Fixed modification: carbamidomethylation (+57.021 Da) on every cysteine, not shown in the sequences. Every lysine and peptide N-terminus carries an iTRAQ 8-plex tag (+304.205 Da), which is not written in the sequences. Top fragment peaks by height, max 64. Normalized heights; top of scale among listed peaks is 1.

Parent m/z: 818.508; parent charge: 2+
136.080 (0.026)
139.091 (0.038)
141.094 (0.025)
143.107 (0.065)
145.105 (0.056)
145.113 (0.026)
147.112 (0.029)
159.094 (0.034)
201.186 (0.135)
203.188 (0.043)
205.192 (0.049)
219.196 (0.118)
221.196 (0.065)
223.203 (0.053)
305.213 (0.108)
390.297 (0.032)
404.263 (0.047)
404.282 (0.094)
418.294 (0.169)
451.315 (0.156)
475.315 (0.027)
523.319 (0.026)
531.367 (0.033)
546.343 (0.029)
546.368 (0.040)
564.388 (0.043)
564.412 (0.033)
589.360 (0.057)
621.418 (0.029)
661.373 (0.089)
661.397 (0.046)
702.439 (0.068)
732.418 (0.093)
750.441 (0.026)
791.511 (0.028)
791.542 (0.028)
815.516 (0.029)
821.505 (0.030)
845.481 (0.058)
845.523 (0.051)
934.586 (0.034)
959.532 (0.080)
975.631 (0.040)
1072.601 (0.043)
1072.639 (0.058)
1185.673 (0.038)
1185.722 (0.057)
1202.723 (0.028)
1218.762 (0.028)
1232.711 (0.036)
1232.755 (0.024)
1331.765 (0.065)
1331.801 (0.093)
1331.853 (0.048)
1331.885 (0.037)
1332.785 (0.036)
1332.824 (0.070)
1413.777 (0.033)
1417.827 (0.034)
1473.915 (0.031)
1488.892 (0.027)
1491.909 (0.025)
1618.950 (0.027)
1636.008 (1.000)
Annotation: {"451.315": "y1", "621.418": "y3", "821.505": "y5", "934.586": "y6", "1232.755": "y9", "404.282": "b1", "475.315": "b2", "589.360": "b3", "702.439": "b4", "815.516": "b5", "1185.722": "b9", "305.213": "cleaved tag"}
Plausible peptides: {"VANIIAEVAK": "high"}
PTMs: only the fixed ones
Chemical formula: C60[13C]14H130N18[15N]2O20
Theoretical neutral mass: 1635.0181 Da
Source protein: Rap1 GTPase-GDP dissociation stimulator 1 (RAP1GDS1, A0ABI7Y9G1)
Position in protein: 68-77
Species: Felis catus
Residues the ladder does not order: A6-E7, V8-A9

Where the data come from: Origin (species): Felis catus. Protein digestion was performed with trypsin. The instrument used was TripleTOF 5600.